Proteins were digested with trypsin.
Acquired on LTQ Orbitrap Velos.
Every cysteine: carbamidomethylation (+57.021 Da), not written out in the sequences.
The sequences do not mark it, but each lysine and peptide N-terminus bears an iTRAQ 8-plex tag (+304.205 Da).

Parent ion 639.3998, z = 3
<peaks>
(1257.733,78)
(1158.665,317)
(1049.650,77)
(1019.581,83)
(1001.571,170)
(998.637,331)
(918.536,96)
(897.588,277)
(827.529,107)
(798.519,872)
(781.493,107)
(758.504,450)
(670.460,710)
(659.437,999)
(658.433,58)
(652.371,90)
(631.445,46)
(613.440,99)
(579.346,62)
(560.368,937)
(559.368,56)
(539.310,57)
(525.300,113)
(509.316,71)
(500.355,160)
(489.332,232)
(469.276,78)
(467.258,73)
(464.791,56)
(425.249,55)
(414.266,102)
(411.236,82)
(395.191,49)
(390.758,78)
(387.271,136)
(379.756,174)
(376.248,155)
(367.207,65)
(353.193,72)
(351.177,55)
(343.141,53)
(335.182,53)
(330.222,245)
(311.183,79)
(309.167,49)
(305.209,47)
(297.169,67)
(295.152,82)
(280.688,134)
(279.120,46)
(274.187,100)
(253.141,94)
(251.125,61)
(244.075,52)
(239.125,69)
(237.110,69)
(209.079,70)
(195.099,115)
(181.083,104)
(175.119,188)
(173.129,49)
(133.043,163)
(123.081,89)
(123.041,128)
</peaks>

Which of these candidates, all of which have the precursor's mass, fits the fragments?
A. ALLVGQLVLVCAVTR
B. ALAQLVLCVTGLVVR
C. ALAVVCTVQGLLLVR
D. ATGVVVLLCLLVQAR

C

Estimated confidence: fairly confident
Ion assignments:
m/z 659.437: b(4)
m/z 560.368: b(3)
m/z 798.519: y(7)
m/z 670.460: y(6)
m/z 758.504: b(5)
m/z 998.637: y(9)
m/z 1158.665: y(10)
m/z 897.588: y(8)
m/z 489.332: b(2)
m/z 175.119: y(1)
m/z 1001.571: b(7)-H2O
m/z 133.043: immonium C(cam)
m/z 500.355: y(4)
m/z 376.248: b(1)
m/z 387.271: y(3)
m/z 781.493: y(7)-NH3
m/z 274.187: y(2)
m/z 613.440: y(5)
m/z 918.536: b(6)
m/z 1019.581: b(7)
m/z 1257.733: y(11)
m/z 631.445: a(4)